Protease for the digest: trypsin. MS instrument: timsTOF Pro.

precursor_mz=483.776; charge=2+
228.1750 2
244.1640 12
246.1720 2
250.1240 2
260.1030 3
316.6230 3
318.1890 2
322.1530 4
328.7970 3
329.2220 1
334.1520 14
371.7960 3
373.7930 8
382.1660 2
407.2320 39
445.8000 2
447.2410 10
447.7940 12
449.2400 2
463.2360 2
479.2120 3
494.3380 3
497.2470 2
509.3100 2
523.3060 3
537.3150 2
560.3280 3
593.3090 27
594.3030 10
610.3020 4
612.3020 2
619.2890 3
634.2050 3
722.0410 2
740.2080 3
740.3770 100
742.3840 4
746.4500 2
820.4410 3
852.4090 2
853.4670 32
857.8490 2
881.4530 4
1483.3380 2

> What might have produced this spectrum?
LLFWYPK [99%]

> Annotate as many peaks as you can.
244.1640: y2
407.2320: y3
447.2410: int(LFW)
560.3280: b4
593.3090: y4
610.3020: int(LFWY)
740.3770: y5
820.4410: b6
853.4670: y6

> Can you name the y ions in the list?
y2, y3, y4, y5 and y6.

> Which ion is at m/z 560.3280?
The peak at m/z 560.3280 is the ion b4, which here means the first 4 residues (LLFW), charge 1+.

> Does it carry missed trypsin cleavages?
There are none.